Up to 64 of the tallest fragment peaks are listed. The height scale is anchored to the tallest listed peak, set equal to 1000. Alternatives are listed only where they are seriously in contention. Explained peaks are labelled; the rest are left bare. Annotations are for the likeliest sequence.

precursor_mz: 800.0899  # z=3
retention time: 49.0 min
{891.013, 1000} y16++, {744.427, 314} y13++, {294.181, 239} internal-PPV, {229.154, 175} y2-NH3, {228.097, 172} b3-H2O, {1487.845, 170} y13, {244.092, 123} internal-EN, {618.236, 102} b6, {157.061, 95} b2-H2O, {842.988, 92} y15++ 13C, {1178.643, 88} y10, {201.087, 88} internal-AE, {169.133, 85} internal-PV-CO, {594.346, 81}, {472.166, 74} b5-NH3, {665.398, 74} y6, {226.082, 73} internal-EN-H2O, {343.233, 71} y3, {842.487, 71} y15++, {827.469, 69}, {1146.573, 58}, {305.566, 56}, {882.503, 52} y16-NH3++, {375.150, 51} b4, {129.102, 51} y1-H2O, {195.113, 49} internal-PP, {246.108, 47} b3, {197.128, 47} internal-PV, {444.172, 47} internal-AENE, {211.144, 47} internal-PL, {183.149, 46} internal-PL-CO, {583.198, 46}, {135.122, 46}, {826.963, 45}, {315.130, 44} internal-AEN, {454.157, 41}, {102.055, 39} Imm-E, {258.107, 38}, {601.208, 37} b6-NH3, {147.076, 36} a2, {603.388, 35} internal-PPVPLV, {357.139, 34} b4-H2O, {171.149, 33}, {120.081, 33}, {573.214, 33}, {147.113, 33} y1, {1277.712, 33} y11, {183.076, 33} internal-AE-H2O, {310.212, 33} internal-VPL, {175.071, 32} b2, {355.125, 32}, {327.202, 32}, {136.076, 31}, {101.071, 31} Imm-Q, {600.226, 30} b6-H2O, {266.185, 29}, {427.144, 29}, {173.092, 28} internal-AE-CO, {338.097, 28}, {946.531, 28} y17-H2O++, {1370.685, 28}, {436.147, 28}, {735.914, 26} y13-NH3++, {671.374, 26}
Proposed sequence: SSAENEPPVPLVGNWRPPQPVK [near certain, 99%]
Mods: none
Calculated mass: 2397.2441 Da
Share of listed intensity explained: 83%
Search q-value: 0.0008
Protein: Carbonic anhydrase 3 (Ca3, P16015)
Protein positions: 230-251
Taxon: Mus musculus
Termini: one end was not made by the enzyme
Residues the ladder does not order: N5-E6, P8-V9, P10-L11, G13-R16, P17-Q19, P20-V21

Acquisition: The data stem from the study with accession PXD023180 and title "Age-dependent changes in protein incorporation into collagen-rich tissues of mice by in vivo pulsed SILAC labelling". Sampled organism(s): Mus musculus. Proteins were subjected to digestion with trypsin. Fragmentation mode: HCD.